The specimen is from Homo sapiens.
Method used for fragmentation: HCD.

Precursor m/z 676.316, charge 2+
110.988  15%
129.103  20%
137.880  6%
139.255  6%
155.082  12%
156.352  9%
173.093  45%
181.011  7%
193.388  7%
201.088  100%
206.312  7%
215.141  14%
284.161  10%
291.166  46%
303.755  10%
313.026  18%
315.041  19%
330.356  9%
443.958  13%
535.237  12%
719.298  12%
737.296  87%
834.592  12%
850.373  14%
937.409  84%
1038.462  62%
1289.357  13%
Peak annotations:
129.103,y1-H2O
173.093,a2
201.088,b2
215.141,internal LT
291.166,y3
535.237,y5
737.296,y7
850.373,y8
937.409,y9
1038.462,y10
Best candidate: AELTSLSDEDSGK (prob. 99%)
Modifications: none | Chemical formula: C54H90N14O26 | Bond coverage: 7 of 12 | Protein match: Zinc finger protein SNAI1 (SNAI1, O95863) | Species: Homo sapiens | Neutral mass: 1350.617 Da | Residues whose order the peaks leave open: A1-E2, S7-D8, E9-D10, S11-K13